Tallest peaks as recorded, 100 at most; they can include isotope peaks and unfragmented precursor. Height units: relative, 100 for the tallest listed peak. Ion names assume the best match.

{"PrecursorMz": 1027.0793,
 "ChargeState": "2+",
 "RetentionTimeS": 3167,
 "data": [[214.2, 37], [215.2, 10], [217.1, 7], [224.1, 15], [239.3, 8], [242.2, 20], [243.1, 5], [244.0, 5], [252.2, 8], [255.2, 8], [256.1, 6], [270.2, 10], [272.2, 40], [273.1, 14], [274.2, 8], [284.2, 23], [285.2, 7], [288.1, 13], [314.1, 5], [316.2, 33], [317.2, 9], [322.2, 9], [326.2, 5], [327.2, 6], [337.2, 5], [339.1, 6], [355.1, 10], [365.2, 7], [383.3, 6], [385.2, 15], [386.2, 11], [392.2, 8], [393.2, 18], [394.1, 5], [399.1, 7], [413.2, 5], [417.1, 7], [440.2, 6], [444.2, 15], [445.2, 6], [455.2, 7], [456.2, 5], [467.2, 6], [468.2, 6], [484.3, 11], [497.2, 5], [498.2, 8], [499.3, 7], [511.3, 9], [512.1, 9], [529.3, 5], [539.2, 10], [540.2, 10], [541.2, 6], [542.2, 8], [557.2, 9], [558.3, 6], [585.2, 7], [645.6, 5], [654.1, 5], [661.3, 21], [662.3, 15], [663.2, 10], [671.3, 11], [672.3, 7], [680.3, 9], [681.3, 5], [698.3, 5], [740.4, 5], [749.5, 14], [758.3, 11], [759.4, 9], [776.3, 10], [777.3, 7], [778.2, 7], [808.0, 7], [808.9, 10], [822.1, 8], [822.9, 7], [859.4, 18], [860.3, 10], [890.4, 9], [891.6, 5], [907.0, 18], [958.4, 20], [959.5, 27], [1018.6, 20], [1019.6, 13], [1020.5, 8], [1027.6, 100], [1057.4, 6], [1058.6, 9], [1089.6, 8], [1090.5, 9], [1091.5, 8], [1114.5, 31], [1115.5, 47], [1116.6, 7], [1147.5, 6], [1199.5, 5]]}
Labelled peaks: 671.3 [y7] | 758.3 [y8] | 859.4 [y9] | 958.4 [y10] | 1057.4 [y11] | 1114.5 [y12] | 242.2 [b2] | 339.1 [b3] | 557.2 [b5] | 327.2 [y3-H2O] | 455.2 [y5-H2O] | 224.1 [b2-H2O] | 322.2 [b3-NH3] | 392.2 [b4-H2O] | 393.2 [b4-NH3] | 539.2 [b5-H2O] | 214.2 [a2] | 394.1 [b4-NH3 M+1] | 860.3 [y9 M+1]
Best candidate: QIPAFPATIGVVTSPTGAAVR - high
Theoretical neutral mass: 2052.1368 Da
Precursor mass error: +3.5 ppm
Bond coverage: 9 of 20
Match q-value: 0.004
Protein match: Exodeoxyribonuclease 7 large subunit (xseA, P54521)
Residues: 133-153
Taxon: Bacillus subtilis

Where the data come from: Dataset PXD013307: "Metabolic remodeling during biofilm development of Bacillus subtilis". Biological source: Bacillus subtilis subsp. subtilis NCIB 3610 = ATCC 6051 = DSM 10. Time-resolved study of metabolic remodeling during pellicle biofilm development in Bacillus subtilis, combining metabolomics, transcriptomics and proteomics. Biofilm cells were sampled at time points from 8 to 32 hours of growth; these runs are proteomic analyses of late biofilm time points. Sample details: strain: NCIB 3610; material: pellicle biofilm cells; time: 28 h. Proteolysis was carried out with trypsin. The technique used to fragment the peptides was HCD. The fragment scans are low resolution (about ±0.5 m/z).